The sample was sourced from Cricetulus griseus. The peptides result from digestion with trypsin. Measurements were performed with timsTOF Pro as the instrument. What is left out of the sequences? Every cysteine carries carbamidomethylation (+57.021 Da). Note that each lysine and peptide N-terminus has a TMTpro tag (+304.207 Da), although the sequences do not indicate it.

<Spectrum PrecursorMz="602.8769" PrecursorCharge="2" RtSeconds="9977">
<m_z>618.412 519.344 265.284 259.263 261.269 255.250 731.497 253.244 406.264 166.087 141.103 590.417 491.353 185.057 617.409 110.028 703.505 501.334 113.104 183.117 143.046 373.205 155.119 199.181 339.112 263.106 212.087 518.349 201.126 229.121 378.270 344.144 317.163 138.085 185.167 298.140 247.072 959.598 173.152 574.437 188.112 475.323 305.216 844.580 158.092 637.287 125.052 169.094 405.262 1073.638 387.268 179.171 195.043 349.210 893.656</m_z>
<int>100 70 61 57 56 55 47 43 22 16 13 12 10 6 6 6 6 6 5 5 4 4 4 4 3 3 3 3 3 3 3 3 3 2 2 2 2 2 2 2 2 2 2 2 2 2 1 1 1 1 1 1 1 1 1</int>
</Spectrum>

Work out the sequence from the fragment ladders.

The precursor ion (m/z 602.8769, charge 2+) has a neutral mass of 1203.739 Da.

b ladder, read from the N-terminal end, beginning with a proton (1.007):
b1 406.264: +405.257 = T with the terminal +304.21
b2 519.344: +113.080 = L/I
b3 618.412: +99.068 = V
b4 731.497: +113.085 = L/I
b5 844.580: +113.083 = L/I
b6 959.598: +115.018 = D
b7 1073.638: +114.040 = N
From the last b ion up to MH+ less water: 113.10 = L/I

Result: TLVLLDNL, 1203.740 Da (calculated). These steps cannot tell L from I.

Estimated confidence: almost certain
Marked peaks:
406.264  b_1
519.344  b_2
618.412  b_3
731.497  b_4
844.580  b_5
959.598  b_6
1073.638  b_7
229.121  y_2-NH3
344.144  y_3-NH3
501.334  b_2-H2O
378.270  a_1
491.353  a_2
590.417  a_3
703.505  a_4